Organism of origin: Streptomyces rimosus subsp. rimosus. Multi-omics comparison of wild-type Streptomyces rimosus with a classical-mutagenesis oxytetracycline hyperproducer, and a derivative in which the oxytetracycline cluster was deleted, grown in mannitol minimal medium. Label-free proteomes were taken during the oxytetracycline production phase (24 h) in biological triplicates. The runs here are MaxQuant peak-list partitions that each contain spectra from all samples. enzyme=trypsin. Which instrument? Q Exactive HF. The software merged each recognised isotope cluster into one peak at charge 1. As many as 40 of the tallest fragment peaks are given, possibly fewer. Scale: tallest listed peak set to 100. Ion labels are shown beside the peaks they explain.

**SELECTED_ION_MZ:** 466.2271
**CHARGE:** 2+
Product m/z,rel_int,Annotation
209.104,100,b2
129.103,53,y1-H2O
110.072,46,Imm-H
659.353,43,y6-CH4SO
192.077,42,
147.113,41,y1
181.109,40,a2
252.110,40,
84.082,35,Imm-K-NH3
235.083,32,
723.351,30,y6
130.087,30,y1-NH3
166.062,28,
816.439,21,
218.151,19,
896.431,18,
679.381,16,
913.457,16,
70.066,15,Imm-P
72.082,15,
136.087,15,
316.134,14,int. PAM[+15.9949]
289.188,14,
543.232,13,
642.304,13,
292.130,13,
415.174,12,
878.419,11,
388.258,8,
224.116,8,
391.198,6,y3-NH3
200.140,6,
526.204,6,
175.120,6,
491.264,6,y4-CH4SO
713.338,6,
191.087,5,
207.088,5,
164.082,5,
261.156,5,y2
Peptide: AHPAM[+15.9949]FNK
ID confidence: probable
Close rivals: none
Modifications: oxidation on M5; Theoretical neutral mass: 930.4382 Da; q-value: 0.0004; Protein match: Ribosome-recycling factor (frr, A0ABY3YX93); Location: 32-39; Protein's organism: Streptomyces rimosus; Precursor neutral mass: 930.440 Da